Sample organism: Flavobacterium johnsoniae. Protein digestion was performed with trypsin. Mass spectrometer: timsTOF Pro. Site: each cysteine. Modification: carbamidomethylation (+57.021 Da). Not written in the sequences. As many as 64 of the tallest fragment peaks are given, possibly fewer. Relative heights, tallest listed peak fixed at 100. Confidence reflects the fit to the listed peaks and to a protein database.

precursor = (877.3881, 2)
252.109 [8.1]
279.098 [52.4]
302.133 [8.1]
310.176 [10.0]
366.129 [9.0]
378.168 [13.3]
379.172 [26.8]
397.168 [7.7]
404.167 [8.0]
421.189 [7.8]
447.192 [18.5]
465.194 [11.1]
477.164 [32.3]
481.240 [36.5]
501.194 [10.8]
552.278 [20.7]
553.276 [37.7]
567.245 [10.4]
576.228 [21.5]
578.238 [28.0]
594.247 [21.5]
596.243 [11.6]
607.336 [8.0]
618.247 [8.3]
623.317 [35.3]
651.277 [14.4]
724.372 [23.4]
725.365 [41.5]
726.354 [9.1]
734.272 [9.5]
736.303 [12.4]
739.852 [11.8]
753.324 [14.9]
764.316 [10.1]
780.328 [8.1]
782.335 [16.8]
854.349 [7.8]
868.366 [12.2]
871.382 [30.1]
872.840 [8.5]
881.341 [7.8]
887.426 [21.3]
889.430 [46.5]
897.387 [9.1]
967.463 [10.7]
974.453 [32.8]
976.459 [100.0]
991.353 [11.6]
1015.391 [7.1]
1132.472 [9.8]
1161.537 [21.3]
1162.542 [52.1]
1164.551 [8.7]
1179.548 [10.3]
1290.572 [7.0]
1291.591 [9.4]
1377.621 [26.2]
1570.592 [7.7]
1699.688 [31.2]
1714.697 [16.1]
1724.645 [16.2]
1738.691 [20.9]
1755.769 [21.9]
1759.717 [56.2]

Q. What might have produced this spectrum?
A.
1) YDVSEWSYTAAGNYK	0.99

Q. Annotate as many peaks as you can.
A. y2 310.18, y4 481.24, y5 552.28, y6 623.32, y7 724.37, y8 887.43, y9 974.45, b2 279.10, b3 378.17, b4 465.19, b5 594.25, b6 780.33, b4-H2O 447.19, b5-H2O 576.23, int DVS 302.13

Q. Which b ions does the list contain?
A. b2, b3, b4, b5 and b6.